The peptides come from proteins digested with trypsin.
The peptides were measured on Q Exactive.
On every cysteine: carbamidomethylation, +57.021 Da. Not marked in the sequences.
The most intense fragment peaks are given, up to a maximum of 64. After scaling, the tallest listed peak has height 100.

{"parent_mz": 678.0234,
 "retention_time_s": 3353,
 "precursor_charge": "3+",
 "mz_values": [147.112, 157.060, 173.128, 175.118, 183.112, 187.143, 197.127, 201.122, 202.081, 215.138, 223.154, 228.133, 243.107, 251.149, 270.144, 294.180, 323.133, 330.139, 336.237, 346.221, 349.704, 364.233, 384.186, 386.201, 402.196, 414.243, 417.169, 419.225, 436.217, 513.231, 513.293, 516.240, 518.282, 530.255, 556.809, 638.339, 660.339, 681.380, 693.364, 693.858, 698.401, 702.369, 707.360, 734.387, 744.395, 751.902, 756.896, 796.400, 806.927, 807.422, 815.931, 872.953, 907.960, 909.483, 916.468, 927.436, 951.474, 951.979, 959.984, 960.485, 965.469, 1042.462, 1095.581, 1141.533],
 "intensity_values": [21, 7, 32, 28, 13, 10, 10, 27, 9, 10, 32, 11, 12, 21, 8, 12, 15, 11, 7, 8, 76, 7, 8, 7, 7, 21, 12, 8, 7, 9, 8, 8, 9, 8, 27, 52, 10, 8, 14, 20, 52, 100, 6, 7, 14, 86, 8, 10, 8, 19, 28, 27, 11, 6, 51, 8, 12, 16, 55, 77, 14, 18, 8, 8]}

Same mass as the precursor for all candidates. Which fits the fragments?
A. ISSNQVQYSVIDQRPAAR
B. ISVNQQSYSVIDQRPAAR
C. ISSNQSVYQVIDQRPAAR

The answer is A.

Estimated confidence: very high
Fragment matches: 702.369: y12^2, 751.902: y13^2, 960.485: y17^2 iso1, 349.704: y6^2, 959.984: y17^2, 638.339: y11^2, 698.401: y6, 916.468: y16^2, 173.128: a2, 175.118: y1, 815.931: y14^2, 872.953: y15^2, 556.809: y10^2, 201.122: b2, 414.243: y4, 693.858: y12-NH3^2, 807.422: y14-NH3^2, 951.979: y17-NH3^2 iso1, 693.364: y12-H2O^2, 183.112: b2-H2O, 951.474: y17-NH3^2, 243.107: int(NQ), 417.169: int(SSNQ), 330.139: int(SNQ), 228.133: int(QV), 907.960: y16-NH3^2, 796.400: y7-NH3, 202.081: int(SN), 513.231: b5-NH3, 384.186: b4-H2O, 530.255: b5, 681.380: y6-NH3, 270.144: b3-H2O, 513.293: y9^2, 806.927: y14-H2O^2, 1095.581: y10-NH3, 402.196: b4, 909.483: y8-NH3